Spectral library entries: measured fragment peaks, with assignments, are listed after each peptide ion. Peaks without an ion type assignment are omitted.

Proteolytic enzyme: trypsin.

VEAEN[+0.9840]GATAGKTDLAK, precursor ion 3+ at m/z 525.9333
[129.102, 46.0] = y1-18;[130.086, 16.5] = y1-17;[147.113, 36.1] = y1;[155.081, 14.8] = int. AT-18;[173.092, 32.5] = int. AT
[183.077, 9.9] = int. EA-18;[201.089, 26.7] = int. EA;[201.123, 100.0] = a2;[218.151, 12.1] = y2;[229.118, 72.8] = b2
[300.157, 8.0] = b3;[331.235, 12.7] = y3;[452.761, 10.4] = y9^2;[516.789, 32.3] = y11^2;[565.296, 7.8] = y12-18^2
[574.301, 58.5] = y12^2;[629.818, 21.2] = y13-18^2;[638.822, 21.7] = y13^2;[665.343, 4.2] = y14-18^2;[674.342, 43.5] = y14^2
[729.862, 10.5] = y15-18^2;[730.357, 15.5] = y15-17^2;[738.862, 18.9] = y15^2;[803.469, 17.7] = y8;[904.512, 19.6] = y9
[975.554, 8.0] = y10;[1147.595, 20.4] = y12
Estimated probability: 0.99